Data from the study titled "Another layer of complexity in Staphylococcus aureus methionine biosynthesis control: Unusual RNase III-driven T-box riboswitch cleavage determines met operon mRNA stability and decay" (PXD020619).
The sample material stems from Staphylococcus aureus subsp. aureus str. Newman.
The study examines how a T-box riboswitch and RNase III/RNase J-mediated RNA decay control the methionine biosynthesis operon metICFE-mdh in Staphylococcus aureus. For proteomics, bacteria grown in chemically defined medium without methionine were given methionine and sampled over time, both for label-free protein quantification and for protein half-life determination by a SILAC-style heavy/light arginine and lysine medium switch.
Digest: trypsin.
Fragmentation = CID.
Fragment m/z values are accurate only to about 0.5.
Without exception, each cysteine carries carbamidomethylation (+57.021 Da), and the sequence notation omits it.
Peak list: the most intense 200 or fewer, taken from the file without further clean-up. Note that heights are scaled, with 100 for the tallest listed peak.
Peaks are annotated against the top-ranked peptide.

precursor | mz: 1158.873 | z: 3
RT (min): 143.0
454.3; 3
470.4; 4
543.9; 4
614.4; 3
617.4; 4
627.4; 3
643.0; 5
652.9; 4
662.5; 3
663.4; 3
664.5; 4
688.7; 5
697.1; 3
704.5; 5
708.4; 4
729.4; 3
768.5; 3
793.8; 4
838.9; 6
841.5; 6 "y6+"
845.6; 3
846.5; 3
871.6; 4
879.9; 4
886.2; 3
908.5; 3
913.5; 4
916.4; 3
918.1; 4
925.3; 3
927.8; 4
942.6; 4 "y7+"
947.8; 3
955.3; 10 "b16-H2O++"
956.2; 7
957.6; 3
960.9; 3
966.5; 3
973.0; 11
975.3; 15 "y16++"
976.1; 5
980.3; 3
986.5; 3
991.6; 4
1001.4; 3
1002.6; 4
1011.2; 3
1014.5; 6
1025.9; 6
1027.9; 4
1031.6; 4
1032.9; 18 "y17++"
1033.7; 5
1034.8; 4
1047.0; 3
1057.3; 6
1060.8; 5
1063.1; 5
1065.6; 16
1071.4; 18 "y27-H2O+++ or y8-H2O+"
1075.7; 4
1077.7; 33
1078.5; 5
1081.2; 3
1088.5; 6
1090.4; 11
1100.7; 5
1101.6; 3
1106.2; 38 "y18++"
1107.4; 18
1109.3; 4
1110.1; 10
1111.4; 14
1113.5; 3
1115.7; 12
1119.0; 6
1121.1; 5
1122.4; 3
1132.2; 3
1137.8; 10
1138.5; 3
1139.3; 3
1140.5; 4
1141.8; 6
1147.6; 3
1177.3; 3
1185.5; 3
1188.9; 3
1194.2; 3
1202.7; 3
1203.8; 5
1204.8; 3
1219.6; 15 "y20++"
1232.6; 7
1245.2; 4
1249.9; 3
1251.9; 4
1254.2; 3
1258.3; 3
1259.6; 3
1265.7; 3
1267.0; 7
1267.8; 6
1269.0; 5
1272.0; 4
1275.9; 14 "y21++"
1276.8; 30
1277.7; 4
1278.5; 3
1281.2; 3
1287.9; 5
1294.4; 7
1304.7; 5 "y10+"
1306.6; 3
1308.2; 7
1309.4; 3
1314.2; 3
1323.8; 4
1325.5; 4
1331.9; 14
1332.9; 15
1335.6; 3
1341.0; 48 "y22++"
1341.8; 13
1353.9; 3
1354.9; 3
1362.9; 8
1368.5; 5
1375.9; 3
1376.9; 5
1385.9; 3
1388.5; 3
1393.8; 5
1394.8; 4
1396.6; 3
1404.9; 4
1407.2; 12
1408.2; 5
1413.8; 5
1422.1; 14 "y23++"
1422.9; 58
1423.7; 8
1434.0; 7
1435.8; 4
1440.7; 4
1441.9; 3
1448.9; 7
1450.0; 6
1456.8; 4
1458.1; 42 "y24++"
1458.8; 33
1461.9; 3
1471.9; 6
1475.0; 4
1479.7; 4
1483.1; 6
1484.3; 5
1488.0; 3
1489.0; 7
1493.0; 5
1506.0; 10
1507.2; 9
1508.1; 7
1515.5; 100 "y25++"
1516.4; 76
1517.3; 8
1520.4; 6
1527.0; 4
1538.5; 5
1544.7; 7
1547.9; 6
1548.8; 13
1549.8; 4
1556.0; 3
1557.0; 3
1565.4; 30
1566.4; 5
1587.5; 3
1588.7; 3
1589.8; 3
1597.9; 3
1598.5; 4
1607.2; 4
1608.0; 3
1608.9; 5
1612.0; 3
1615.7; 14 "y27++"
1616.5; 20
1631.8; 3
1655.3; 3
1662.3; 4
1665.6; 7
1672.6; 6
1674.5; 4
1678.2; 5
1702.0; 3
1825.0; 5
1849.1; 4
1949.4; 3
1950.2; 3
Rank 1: MNTVDAYENLLFDCLKGDATNFTHWEELK
Assignment confidence: almost certain
Modifications: only the fixed ones; Formula: C154H228N38O50S2; Explained intensity: 24%; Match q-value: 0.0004; From protein: Glucose-6-phosphate 1-dehydrogenase (zwf, A0A0H3KGM7); Taxon: Staphylococcus aureus; Residues whose order the peaks leave open: M1-N2, T3-V4, C14-A19, T20-F22, H24-K29